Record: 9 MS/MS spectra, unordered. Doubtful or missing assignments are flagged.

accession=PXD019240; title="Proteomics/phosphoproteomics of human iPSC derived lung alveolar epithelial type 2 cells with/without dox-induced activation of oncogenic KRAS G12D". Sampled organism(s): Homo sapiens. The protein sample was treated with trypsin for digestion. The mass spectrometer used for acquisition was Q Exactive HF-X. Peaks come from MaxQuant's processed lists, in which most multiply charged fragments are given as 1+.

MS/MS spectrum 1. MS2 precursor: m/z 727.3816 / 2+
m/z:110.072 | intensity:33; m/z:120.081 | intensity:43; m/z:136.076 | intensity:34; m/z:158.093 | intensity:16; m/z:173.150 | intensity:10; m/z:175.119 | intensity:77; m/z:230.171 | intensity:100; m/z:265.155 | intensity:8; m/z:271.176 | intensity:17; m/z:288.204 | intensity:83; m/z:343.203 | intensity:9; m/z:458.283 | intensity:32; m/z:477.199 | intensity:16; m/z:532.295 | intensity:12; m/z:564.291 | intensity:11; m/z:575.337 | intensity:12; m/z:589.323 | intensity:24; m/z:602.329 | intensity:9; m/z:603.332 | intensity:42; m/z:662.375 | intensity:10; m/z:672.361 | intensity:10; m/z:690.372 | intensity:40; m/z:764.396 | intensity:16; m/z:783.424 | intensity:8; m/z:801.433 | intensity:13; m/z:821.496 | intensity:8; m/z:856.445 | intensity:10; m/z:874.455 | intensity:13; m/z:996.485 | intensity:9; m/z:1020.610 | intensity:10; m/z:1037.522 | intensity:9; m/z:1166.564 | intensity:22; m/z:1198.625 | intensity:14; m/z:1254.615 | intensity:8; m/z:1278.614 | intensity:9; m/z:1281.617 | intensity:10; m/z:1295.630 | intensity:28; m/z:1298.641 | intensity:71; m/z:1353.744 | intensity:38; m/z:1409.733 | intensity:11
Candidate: (+229.16)-K(+100.02)MTPSYEIR
Confidence: 0.90
Mods: a TMT 6/10/11-plex tag on the N-terminus and succinylation on K1; Explained intensity: 56%; Residues the ladder does not order: P4-S5
Assigned peaks: 136.076: imm(Y) | 158.093: y_1-NH3+ | 175.119: y_1+ | 230.171: intact tag | 271.176: y_2-NH3+ | 288.204: y_2+ | 458.283: b_1+ | 477.199: internal PSYE | 589.323: b_2+ | 662.375: a_3+ | 672.361: b_3-H2O+ | 690.372: b_3+ | 764.396: y_6+ | 856.445: b_5-H2O+ | 874.455: b_5+ | 996.485: y_8+ | 1037.522: b_6+ | 1166.564: b_7+

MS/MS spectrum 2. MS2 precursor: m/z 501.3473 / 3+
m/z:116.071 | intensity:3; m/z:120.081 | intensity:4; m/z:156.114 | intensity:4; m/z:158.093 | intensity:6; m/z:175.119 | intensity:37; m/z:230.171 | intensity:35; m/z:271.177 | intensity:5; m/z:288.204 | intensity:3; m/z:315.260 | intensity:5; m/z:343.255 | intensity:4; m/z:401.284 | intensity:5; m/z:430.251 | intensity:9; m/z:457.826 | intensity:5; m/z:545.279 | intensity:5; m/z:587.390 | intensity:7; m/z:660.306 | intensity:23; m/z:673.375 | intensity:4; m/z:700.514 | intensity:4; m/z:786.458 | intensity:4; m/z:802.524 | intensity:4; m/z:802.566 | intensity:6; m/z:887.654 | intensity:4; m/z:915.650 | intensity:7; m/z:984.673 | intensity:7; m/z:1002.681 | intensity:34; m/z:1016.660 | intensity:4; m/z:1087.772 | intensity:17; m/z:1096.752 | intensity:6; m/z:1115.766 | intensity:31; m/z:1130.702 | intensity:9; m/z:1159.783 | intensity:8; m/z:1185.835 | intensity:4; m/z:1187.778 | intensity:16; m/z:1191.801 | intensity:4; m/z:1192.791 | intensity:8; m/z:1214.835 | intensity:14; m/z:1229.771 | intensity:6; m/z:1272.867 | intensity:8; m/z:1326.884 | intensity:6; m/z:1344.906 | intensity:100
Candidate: (+229.16)-LK(+229.16)TISLVIR with an M+1 precursor
Confidence: 0.99
Mods: a TMT 6/10/11-plex tag on the N-terminus and a TMT 6/10/11-plex tag on K2; Explained intensity: 26%; Residues the ladder does not order: S5-V7
Assigned peaks: 158.093: y_1-NH3+ | 175.119: y_1+ | 230.171: intact tag | 271.177: y_2-NH3+ | 288.204: y_2+ | 315.260: a_1+ | 343.255: b_1+ | 401.284: b_3++ | 457.826: b_4++ | 587.390: y_5+ | 700.514: b_2+ | 1096.752: b_6-H2O+

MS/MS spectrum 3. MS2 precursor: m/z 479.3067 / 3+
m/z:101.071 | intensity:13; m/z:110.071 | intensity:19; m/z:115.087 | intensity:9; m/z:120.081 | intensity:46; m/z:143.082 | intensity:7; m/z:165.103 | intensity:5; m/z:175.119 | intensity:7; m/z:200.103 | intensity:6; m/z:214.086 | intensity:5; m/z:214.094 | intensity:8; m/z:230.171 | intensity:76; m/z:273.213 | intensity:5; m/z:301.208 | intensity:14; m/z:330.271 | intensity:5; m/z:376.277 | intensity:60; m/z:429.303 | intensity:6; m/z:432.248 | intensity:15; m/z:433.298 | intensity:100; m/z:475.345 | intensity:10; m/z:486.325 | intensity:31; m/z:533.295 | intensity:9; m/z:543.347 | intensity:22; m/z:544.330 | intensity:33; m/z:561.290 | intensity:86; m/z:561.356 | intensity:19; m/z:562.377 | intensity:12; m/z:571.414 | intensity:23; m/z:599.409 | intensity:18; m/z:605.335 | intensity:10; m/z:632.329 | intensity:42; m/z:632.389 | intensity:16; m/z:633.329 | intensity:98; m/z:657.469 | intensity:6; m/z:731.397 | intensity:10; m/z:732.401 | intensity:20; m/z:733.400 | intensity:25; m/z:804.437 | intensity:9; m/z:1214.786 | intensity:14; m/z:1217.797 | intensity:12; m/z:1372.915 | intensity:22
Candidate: K(+229.16)AGIFQSVK(+229.16)
Confidence: 0.85
Alternatives: (+229.16)-KAGIFQSVK(+229.16), 0.10
These differ only in where the modification sits.
Mods: a TMT 6/10/11-plex tag on K1 and a TMT 6/10/11-plex tag on K9; Explained intensity: 32%; Residues the ladder does not order: K1-A2, F5-Q6
Assigned peaks (top candidate): 101.071: imm(Q) | 120.081: imm(F) | 230.171: intact tag | 330.271: a_1+ | 376.277: y_1+ | 429.303: b_2+ | 475.345: y_2+ | 486.325: b_3+ | 562.377: y_3+ | 571.414: a_4+ | 599.409: b_4+

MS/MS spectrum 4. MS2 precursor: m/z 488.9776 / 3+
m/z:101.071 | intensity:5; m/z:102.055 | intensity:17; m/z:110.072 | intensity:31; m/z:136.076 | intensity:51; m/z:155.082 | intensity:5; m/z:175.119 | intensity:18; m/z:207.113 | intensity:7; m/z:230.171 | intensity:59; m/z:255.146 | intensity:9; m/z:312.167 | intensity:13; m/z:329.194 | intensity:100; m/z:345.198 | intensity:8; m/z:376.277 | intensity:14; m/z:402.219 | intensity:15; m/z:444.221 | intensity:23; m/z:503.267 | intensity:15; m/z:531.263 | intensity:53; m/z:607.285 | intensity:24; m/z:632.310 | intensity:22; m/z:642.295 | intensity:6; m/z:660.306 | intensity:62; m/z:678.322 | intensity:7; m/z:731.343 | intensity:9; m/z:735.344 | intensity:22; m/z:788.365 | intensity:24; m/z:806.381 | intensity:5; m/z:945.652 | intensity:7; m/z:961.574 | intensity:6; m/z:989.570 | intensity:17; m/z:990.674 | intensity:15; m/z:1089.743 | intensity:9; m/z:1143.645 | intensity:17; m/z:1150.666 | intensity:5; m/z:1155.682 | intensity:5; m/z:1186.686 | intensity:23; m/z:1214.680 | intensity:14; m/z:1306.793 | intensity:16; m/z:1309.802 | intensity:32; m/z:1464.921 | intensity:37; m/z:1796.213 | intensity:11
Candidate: K(+229.16)EIFTLQK(+229.16)
Confidence: 0.25
Assigned peaks: 101.071: imm(Q) | 102.055: imm(E) | 230.171: intact tag | 376.277: y_1+ | 961.574: b_6+ | 1464.921: parent+

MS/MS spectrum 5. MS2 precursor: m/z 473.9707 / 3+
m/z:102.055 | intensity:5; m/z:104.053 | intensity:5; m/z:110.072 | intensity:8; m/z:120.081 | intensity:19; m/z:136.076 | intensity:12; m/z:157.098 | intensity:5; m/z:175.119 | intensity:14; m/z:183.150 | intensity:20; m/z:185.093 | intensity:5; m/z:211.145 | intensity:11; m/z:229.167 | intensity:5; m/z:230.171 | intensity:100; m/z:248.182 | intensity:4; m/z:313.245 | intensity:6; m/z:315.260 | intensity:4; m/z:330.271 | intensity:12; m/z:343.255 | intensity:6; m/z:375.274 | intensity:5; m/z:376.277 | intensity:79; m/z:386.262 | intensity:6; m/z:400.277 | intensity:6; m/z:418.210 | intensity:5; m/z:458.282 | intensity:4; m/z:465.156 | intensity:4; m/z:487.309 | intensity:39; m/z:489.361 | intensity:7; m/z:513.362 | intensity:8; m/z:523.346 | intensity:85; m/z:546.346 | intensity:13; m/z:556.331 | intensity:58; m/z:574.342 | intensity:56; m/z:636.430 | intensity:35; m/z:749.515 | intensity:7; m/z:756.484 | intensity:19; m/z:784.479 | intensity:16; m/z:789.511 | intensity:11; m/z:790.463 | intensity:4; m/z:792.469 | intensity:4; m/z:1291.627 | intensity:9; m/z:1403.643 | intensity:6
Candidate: K(+229.16)ESPLLFK(+229.16)
Confidence: 0.95
Mods: a TMT 6/10/11-plex tag on K1 and a TMT 6/10/11-plex tag on K8; Explained intensity: 80%; Residues the ladder does not order: K1-E2
Assigned peaks: 102.055: imm(E) | 120.081: imm(F) | 157.098: internal SP-CO | 183.150: internal PL-CO | 185.093: internal SP | 211.145: internal PL | 230.171: intact tag | 330.271: a_1+ | 376.277: y_1+ | 487.309: b_2+ | 523.346: y_2+ | 546.346: a_3+ | 556.331: b_3-H2O+ | 574.342: b_3+ | 636.430: y_3+ | 749.515: y_4+ | 756.484: a_5+ | 784.479: b_5+

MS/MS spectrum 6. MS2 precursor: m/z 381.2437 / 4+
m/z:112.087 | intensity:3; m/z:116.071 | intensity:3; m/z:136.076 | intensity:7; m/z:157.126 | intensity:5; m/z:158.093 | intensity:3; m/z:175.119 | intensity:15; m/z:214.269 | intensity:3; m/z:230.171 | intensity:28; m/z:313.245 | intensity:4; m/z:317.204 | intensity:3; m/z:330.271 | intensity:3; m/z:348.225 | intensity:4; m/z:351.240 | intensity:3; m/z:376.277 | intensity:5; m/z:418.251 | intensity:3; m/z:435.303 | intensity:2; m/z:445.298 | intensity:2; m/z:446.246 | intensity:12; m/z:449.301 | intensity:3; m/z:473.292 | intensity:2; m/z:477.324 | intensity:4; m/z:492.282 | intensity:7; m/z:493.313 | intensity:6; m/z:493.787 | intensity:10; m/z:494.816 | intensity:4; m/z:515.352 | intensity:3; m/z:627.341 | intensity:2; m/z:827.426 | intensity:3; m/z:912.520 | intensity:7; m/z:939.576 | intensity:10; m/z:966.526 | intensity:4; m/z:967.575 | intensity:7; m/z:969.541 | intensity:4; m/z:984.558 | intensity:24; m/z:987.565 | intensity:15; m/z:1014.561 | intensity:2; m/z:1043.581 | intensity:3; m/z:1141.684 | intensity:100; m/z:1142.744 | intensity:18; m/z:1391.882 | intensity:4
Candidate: SK(+229.16)DK(+229.16)GATK(+229.16)
Confidence: 0.45
Assigned peaks: 230.171: intact tag | 376.277: y_1+ | 445.298: b_2+ | 477.324: y_2+

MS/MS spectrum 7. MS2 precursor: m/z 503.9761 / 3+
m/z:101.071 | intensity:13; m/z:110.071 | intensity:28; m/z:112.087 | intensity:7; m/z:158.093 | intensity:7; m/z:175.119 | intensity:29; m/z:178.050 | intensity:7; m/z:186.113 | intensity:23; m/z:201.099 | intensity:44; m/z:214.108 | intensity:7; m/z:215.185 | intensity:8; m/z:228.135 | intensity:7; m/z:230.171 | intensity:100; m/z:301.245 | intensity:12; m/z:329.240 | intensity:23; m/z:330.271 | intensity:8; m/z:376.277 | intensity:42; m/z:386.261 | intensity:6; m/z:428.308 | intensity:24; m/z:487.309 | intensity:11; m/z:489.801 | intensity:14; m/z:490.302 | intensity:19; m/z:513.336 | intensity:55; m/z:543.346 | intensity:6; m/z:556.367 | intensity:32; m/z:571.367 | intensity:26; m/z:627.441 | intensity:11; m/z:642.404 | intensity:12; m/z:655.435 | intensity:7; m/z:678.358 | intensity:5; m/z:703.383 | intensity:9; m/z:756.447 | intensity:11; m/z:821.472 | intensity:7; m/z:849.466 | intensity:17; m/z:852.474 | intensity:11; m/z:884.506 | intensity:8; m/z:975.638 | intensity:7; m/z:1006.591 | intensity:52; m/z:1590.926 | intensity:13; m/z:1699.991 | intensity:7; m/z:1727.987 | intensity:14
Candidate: (+229.16)-IK(+100.02)ANQIHK(+229.16)
Confidence: 0.90
Mods: a TMT 6/10/11-plex tag on the N-terminus, succinylation on K2 and a TMT 6/10/11-plex tag on K8; Explained intensity: 39%; Residues the ladder does not order: I1-K2
Assigned peaks: 101.071: imm(Q) | 110.071: imm(H) | 230.171: intact tag | 376.277: y_1+ | 513.336: y_2+ | 571.367: b_2+ | 642.404: b_3+ | 756.447: b_4+ | 884.506: b_5+

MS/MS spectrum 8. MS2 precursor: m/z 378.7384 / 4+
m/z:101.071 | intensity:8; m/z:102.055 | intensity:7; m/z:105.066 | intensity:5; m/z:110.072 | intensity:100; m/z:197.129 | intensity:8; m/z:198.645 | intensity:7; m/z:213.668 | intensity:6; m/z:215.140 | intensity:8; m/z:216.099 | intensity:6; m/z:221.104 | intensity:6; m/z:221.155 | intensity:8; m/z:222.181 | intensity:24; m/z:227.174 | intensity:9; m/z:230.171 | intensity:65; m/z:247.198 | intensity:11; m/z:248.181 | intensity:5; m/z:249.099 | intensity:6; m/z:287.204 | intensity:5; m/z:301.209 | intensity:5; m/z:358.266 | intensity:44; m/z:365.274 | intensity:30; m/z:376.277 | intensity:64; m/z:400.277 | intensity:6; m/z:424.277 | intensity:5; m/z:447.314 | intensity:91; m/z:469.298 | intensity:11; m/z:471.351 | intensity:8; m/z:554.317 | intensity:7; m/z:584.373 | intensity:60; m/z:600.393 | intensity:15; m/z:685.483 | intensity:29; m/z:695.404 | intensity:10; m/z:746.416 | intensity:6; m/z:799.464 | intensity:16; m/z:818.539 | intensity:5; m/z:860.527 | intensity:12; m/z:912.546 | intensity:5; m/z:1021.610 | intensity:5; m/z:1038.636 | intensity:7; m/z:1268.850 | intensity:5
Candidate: (+229.16)-KIEISQHAK(+229.16)
Confidence: 0.90
Mods: a TMT 6/10/11-plex tag on the N-terminus and a TMT 6/10/11-plex tag on K9; Explained intensity: 69%; Residues the ladder does not order: S5-Q6
Assigned peaks: 101.071: imm(Q) | 102.055: imm(E) | 110.072: imm(H) | 216.099: internal SQ | 227.174: b_2-H2O++ | 230.171: intact tag | 358.266: b_1+ | 376.277: y_1+ | 447.314: y_2+ | 471.351: b_2+ | 584.373: y_3+ | 600.393: b_3+ | 695.404: y_4-NH3+ | 799.464: y_5+ | 912.546: y_6+

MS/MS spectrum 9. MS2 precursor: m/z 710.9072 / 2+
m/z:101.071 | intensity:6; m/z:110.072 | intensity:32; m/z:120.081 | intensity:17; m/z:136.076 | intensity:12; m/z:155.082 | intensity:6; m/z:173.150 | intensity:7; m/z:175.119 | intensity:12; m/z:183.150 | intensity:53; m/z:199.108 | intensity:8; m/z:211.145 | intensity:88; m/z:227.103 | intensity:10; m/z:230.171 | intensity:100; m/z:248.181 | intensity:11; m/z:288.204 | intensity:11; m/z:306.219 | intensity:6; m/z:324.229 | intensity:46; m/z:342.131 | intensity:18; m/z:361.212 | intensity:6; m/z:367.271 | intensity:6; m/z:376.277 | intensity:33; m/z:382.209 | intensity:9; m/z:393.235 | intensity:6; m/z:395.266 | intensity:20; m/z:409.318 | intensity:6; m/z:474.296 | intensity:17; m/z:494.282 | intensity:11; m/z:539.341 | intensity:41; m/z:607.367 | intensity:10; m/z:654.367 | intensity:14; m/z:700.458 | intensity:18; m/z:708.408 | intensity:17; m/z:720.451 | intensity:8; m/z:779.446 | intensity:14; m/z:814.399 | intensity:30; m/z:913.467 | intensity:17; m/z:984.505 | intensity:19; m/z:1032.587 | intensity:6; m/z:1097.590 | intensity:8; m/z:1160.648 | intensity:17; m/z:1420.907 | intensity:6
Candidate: LPLLAVC(+57.02)DYK(+229.16)
Confidence: 0.99
Mods: carbamidomethylation on C7 and a TMT 6/10/11-plex tag on K10; Explained intensity: 62%; Residues the ladder does not order: L1-P2
Assigned peaks: 136.076: imm(Y) | 183.150: a_2+ | 211.145: b_2+ | 230.171: intact tag | 306.219: b_3-H2O+ | 324.229: b_3+ | 376.277: y_1+ | 395.266: internal PLLA | 539.341: y_2+ | 654.367: y_3+ | 814.399: y_4+ | 913.467: y_5+ | 984.505: y_6+ | 1097.590: y_7+